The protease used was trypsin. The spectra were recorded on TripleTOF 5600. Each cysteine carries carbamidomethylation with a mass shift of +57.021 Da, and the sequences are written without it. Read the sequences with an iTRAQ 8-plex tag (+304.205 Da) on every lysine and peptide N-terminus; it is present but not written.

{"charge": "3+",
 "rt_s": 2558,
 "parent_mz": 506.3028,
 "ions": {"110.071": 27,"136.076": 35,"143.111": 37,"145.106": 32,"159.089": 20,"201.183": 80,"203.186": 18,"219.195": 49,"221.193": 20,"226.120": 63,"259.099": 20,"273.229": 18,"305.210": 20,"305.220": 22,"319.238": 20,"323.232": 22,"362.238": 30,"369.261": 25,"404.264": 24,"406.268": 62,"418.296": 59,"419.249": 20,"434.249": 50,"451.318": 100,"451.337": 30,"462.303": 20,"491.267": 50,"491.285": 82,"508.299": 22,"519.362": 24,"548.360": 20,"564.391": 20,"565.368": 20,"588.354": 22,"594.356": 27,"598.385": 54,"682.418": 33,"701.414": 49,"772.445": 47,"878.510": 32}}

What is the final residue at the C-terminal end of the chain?
K (lysine).

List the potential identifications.
EGPLAFFK
Assignment confidence: very strong, 99%

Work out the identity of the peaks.
m/z 305.210: cleaved tag
m/z 406.268: a1
m/z 434.249: b1
m/z 451.318: y1
m/z 491.285: b2
m/z 598.385: y2
m/z 701.414: b4
m/z 772.445: b5

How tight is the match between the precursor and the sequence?
The calculated value is m/z 506.3043, and the resulting error is -3.0 ppm.

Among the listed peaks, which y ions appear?
y1 and y2.